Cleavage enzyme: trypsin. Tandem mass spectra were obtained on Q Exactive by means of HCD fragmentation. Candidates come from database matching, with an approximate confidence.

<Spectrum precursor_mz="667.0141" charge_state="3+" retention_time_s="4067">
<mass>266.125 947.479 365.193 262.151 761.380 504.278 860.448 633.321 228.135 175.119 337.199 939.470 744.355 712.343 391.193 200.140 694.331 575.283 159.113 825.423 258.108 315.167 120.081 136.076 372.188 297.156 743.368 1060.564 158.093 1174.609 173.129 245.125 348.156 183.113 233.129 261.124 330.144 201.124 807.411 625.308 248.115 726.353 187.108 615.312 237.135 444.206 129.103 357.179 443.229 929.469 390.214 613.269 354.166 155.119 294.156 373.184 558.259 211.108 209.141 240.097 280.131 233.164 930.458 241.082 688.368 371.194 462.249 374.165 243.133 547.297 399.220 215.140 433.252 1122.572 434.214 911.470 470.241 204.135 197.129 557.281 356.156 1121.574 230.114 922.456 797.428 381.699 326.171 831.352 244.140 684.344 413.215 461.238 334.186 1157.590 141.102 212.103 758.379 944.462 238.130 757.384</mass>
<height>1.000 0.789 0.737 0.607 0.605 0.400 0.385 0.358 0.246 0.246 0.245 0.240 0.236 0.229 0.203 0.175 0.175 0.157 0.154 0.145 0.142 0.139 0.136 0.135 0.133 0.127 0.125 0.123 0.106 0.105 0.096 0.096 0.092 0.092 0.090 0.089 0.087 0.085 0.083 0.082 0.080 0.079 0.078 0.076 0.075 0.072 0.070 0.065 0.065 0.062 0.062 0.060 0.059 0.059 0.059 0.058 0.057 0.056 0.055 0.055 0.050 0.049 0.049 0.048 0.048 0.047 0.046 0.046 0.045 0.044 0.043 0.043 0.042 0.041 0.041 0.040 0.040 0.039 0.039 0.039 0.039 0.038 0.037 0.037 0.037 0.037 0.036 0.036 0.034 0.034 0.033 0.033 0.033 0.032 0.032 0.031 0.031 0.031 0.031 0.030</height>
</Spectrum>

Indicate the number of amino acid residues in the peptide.
18 residues.

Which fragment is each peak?
175.12 [y1 +R], 262.15 [y2 +S], 391.19 [y3 +E], 504.28 [y4 +I], 633.32 [y5 +E], 761.38 [y6 +Q], 860.45 [y7 +V], 947.48 [y8 +S], 1060.56 [y9 +I], 1174.61 [y10 +N], 266.13 [b3 +AGH], 365.19 [b4 +V], 462.25 [b5 +P], 625.31 [b6 +Y], 712.34 [b7 +S], 825.42 [b8 +I], 413.22 [b8++], 939.47 [b9 +N], 470.24 [b9++], 158.09 [y1-NH3], 244.14 [y2-H2O], 245.13 [y2-NH3], 373.18 [y3-H2O], 374.17 [y3-NH3], 615.31 [y5-H2O], 743.37 [y6-H2O], 744.36 [y6-NH3], 372.19 [y6-H2O++], 929.47 [y8-H2O], 930.46 [y8-NH3], 1157.59 [y10-NH3], 248.12 [b3-H2O], 694.33 [b7-H2O], 807.41 [b8-H2O], 461.24 [b9-H2O++], 1121.57 [b11-H2O], 238.13 [a3], 337.20 [a4], 684.34 [a7], 797.43 [a8], 911.47 [a9], 159.11 [internal SV-CO], 173.13 [internal SI-CO], 183.11 [internal SI-H2O], 187.11 [internal SV], 197.13 [internal VP], 200.14 [internal IN-CO], 201.12 [internal SI], 209.14 [internal HV-CO], 215.14 [internal EI-CO], 228.14 [internal IN], 230.11 [internal QE-CO], 233.13 [internal PY-CO], 237.14 [internal HV], 240.10 [internal QE-H2O], 243.13 [internal EI], 258.11 [internal QE], 261.12 [internal PY], 294.16 [internal GHV], 297.16 [internal SIN-H2O], 315.17 [internal SIN], 330.14 [internal PYS-H2O], 334.19 [internal HVP], 348.16 [internal PYS], 357.18 [internal VQE], 371.19 [internal QEI], 444.21 [internal SVQE], 575.28 [internal PYSIN], 688.37 [internal PYSINI], 136.08 [immonium Y], 1122.57 [b11-H2O 13C]

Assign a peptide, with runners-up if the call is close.
AGHVPYSINISVQEIESR
Confidence in the match: confident, 99%

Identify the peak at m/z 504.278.
The signal at m/z 504.278 is annotated y4: the last 4 residues (IESR), charge 1+.

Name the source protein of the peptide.
Rhodanese-like domain protein (TDE_2591, Q73K26), residues 50 to 67.

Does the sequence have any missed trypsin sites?
There are none.